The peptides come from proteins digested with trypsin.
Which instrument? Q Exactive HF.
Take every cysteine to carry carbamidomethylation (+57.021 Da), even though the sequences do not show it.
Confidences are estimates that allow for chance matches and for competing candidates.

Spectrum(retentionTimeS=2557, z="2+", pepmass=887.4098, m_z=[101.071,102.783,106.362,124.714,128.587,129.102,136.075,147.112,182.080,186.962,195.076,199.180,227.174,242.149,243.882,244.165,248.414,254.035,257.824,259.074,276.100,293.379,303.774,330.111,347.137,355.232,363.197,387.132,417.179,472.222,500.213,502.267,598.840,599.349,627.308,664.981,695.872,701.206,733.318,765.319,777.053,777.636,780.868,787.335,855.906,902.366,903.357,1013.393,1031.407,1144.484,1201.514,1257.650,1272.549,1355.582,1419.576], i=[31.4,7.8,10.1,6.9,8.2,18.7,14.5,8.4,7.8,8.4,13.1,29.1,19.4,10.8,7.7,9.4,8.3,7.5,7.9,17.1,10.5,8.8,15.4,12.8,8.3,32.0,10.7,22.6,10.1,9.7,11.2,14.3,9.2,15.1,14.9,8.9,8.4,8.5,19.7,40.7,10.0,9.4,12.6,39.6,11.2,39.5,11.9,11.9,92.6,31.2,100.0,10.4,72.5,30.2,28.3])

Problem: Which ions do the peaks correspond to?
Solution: 363.197 y3 +STR | 627.308 y5 +YT | 787.335 y6 +C | 902.366 y7 +D | 1031.407 y8 +E | 1144.484 y9 +I | 1201.514 y10 +G | 1272.549 y11 +A | 1419.576 y12 +M(+15.99) | 227.174 b2 +LL | 355.232 b3 +Q | 502.267 b4 +M(+15.99) | 1013.393 y8-H2O | 1355.582 y12-CH4SO | 765.319 y13-H2O^2+ | 199.180 a2 | 242.149 internal LQ | 276.100 internal QM(+15.99) | 347.137 internal QM(+15.99)A | 101.071 imm(Q) | 136.075 imm(Y)

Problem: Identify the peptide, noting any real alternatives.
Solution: LLQM(+15.99)AGIEDCYTSTR (prob. 0.99)

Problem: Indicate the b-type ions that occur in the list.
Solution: b2, b3 and b4.

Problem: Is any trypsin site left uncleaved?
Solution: None present.